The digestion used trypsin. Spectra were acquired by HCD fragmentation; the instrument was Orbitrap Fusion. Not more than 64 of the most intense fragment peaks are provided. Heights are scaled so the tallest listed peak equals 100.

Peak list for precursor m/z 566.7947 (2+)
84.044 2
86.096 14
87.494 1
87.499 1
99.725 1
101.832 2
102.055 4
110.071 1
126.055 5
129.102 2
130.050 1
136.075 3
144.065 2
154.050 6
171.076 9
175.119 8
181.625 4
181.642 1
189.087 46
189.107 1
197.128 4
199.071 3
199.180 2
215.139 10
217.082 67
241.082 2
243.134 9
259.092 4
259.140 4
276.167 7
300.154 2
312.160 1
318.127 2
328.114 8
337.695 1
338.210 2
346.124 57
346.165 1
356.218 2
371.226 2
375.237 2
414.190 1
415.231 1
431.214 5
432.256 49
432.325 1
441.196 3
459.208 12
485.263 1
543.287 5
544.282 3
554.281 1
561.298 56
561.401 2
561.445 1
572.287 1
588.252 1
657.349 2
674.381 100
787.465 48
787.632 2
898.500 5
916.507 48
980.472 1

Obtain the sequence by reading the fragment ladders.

For the precursor at m/z 566.7947 in charge state 2+, the neutral mass is 1131.575 Da.

We read the y series from the C-terminus, starting from water plus a proton (19.018):
y1 175.119: +156.101 = R
y2 276.167: +101.048 = T
y3 375.237: +99.070 = V
y4 432.256: +57.019 = G
y5 561.298: +129.042 = E
y6 674.381: +113.083 = L/I
y7 787.465: +113.084 = L/I
y8 916.507: +129.042 = E
The whole peptide (MH+) lies 216.08 above the last y ion, matching a gap (could be C + L/I, or D + T, or E + S, in either order)

b series read N-terminus first; origin at a proton (1.007):
b2 217.082: +216.075 = a gap (could be C + L/I, or D + T, or E + S, in either order)
b3 346.124: +129.042 = E
b4 459.208: +113.084 = L/I
b5 572.287: +113.079 = L/I

Reading, N- to C-terminus: [gap 216.075]ELLEGVTR (unresolved stretches are given as masses). L stands for leucine or isoleucine, which have the same mass.

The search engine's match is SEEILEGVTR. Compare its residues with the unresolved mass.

SE accounts for the 216.075 gap (calc. 216.075).
Total: 1131.577 Da calculated, 1131.575 Da from the precursor.

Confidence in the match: 99%
Fragment matches:
y6: 674.381
b2: 217.082
b3: 346.124
y5: 561.298
y4: 432.256
y8: 916.507
y7: 787.465
a2: 189.087
immonium L/I: 86.096
b4: 459.208
int. EI-CO: 215.139
int. EI: 243.134
b3-H2O: 328.114
y1: 175.119
y2: 276.167
a4: 431.214
y5-H2O: 543.287
y8-H2O: 898.500
y2-NH3: 259.140
immonium E: 102.055
int. EE: 259.092
b4-H2O: 441.196
b2-H2O: 199.071
int. EIL: 356.218
a3: 318.127
immonium E-H2O: 84.044
int. EE-H2O: 241.082
y3: 375.237
int. LEG: 300.154
b5: 572.287
y4-NH3: 415.231
b5-H2O: 554.281
y6++: 337.695
int. EEIL: 485.263